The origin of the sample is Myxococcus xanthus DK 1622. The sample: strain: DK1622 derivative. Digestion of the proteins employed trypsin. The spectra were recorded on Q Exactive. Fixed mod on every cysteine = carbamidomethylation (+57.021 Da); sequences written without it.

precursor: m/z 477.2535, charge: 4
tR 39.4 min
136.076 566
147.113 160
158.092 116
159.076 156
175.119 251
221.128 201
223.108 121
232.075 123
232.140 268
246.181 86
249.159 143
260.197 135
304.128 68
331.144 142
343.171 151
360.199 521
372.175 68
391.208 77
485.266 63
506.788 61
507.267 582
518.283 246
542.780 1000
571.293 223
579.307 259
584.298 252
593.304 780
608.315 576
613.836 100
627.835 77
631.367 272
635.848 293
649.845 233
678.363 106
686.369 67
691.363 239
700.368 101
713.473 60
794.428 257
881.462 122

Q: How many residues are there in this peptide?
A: Its length is 16 residues.

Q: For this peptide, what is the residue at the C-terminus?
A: R (arginine).

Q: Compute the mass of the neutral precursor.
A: It is 1904.985 Da, since (m/z − 1.00728) × 4 gives that value.

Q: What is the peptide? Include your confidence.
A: FSRPVRPEDTITFQGR
P(correct): 99%
Runners-up: none found

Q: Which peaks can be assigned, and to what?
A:
- y1-NH3, 158.092
- y1, 175.119
- y2, 232.140
- y3-NH3, 343.171
- y3, 360.199
- b3, 391.208
- b8²⁺, 485.266
- y4, 507.267
- b9²⁺, 542.780
- b10-H2O²⁺, 584.298
- b10²⁺, 593.304
- y5, 608.315
- b11²⁺, 649.845
- b12-H2O²⁺, 691.363
- b12²⁺, 700.368